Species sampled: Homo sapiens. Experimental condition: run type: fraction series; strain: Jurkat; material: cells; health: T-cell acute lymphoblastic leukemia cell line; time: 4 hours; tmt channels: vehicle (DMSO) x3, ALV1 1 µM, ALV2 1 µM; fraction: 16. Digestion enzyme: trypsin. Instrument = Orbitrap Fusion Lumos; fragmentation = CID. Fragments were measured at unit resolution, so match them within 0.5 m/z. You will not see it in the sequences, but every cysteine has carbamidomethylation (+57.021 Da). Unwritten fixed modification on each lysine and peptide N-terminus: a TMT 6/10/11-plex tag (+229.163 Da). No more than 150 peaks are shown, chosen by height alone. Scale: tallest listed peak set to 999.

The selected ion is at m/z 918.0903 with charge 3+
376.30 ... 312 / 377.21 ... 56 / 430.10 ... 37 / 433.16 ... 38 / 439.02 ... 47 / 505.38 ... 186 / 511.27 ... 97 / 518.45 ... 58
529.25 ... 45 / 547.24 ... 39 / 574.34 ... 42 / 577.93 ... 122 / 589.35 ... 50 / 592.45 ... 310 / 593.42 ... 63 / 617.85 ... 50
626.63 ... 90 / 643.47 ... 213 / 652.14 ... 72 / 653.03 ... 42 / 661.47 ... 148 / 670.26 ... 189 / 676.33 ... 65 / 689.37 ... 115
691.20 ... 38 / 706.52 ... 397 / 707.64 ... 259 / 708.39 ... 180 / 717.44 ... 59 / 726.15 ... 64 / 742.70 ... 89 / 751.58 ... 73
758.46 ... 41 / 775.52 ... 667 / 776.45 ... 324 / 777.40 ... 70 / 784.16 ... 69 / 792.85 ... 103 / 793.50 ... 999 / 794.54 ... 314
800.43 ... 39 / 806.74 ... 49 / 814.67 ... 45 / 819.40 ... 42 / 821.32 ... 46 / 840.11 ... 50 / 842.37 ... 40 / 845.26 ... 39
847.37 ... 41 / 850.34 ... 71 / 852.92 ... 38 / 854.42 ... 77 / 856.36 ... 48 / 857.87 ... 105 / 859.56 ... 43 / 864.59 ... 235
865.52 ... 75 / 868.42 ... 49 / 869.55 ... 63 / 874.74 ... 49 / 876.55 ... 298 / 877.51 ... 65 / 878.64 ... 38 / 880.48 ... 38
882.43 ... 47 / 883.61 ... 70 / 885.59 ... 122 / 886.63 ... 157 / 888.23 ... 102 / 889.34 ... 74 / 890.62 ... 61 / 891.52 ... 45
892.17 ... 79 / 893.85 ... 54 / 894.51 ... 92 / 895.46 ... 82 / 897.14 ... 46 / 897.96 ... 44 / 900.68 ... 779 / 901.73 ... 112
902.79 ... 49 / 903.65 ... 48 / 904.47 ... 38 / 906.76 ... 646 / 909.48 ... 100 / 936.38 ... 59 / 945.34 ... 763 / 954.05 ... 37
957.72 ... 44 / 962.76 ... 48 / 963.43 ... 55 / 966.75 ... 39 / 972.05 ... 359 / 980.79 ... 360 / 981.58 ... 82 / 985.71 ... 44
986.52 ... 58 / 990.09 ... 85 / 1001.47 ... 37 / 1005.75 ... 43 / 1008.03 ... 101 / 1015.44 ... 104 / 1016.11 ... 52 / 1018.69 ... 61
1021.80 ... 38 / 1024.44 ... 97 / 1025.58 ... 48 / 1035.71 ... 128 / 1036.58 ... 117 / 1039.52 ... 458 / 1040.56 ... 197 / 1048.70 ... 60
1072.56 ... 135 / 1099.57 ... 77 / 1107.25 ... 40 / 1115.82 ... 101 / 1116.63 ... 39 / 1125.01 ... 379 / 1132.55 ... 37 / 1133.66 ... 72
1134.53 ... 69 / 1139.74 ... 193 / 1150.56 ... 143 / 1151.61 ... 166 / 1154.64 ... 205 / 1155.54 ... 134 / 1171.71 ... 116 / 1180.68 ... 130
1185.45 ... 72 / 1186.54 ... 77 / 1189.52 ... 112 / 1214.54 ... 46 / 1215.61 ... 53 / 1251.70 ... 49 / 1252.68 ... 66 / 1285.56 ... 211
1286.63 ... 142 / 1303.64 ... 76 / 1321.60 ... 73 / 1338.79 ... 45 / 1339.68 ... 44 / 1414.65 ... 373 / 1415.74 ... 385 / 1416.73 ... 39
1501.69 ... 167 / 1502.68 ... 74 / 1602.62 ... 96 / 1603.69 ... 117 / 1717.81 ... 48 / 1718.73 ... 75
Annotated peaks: 376.30 is y1, 505.38 is y2, 592.45 is y3, 706.52 is y4, 793.50 is y5, 864.59 is y6, 1035.71 is y8, 1150.56 is y9, 1251.70 is y10, 626.63 is y10++, 1338.79 is y11, 670.26 is y11++, 857.87 is y14++, 589.35 is b3, 676.33 is b4, 775.52 is b5, 876.55 is b6, 1154.64 is b8, 577.93 is b8++, 1285.56 is b9, 643.47 is b9++, 1414.65 is b10, 1501.69 is b11, 1717.81 is b13, 945.34 is b15++, 980.79 is b16++, 689.37 is y4-NH3, 1133.66 is y9-NH3, 758.46 is b5-NH3, 377.21 is y1 M+1, 593.42 is y3 M+1, 776.45 is b5 M+1, 794.54 is y5 M+1, 865.52 is y6 M+1, 877.51 is b6 M+1, 1155.54 is b8 M+1, 1286.63 is b9 M+1, 1339.68 is y11 M+1, 1415.74 is b10 M+1, 1502.68 is b11 M+1
Assignment: AQCSVTYDMESTDNGASNSEK (high, 99%)
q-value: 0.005 | Precursor neutral mass: 2751.249 Da